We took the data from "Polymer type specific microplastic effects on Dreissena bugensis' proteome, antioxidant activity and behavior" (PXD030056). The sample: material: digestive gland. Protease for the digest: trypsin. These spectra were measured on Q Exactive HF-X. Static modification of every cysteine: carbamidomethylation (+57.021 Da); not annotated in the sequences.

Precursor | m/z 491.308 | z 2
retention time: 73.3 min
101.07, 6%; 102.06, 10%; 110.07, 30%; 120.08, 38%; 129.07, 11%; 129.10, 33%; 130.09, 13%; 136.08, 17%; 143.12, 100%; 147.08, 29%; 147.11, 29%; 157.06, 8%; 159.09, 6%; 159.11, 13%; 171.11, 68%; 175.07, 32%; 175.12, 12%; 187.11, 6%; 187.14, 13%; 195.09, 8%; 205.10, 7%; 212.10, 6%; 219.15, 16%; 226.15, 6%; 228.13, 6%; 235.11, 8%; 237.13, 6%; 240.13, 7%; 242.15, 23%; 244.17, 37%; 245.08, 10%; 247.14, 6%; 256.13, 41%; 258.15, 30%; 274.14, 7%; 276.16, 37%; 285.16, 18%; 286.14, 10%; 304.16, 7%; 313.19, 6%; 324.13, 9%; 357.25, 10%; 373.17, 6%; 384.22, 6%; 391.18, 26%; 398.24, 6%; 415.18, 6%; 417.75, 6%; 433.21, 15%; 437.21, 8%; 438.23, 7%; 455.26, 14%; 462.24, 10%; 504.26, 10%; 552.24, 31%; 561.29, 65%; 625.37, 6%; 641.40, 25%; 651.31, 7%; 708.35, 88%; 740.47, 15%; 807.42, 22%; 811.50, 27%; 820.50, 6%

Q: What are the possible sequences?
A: AVAVANVLPK
ID confidence: very strong, 99%

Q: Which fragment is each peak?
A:
* 129.10 = y1-H2O
* 130.09 = y1-NH3
* 143.12 = a2
* 147.11 = y1
* 171.11 = b2
* 226.15 = y2-H2O
* 242.15 = b3
* 244.17 = y2
* 285.16 = int. VAN
* 357.25 = y3
* 384.22 = int. VANV
* 398.24 = int. ANVL
* 625.37 = b7
* 641.40 = y6
* 740.47 = y7
* 811.50 = y8
Apparently also in the isolation window: SSVFGLDEK [z=2] - b2 175.07, b3 274.14, y2 276.16, y3 391.18, y4 504.26, y5 561.29, y6 708.35, y7 807.42